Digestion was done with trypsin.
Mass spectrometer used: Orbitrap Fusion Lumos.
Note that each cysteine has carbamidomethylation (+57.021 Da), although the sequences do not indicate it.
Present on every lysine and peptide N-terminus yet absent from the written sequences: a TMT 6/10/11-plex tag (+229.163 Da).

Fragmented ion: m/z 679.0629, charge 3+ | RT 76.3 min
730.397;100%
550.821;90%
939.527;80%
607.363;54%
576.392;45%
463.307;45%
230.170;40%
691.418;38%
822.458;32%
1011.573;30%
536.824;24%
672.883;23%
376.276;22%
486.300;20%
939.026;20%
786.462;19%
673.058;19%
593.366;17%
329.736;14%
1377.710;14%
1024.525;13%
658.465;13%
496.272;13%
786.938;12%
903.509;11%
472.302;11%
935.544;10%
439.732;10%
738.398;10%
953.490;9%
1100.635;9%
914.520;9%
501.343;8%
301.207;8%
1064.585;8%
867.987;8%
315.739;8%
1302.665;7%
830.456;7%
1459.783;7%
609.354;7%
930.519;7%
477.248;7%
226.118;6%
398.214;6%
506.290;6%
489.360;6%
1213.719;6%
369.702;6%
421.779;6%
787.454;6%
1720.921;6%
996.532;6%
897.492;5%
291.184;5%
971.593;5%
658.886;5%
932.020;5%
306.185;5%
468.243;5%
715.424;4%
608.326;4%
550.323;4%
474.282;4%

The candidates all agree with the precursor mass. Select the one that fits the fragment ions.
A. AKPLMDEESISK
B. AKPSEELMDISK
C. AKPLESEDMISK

B fits best.

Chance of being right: 99%
Assignments: 376.276 (y1 +K) | 463.307 (y2 +S) | 576.392 (y3 +I) | 691.418 (y4 +D) | 822.458 (y5 +M) | 935.544 (y6 +L) | 1064.585 (y7 +E) | 1377.710 (y10 +PSE) | 867.987 (y11^2+ +K) | 301.207 (b1 +A) | 658.465 (b2 +K) | 329.736 (b2^2+) | 421.779 (b4^2+ +PS) | 971.593 (b5 +E) | 486.300 (b5^2+) | 1100.635 (b6 +E) | 550.821 (b6^2+) | 1213.719 (b7 +L) | 607.363 (b7^2+) | 672.883 (b8^2+ +M) | 1459.783 (b9 +D) | 730.397 (b9^2+) | 786.938 (b10^2+ +I) | 830.456 (b11^2+ +S) | 673.058 (precursor-18^3+) | 230.170 (whole tag)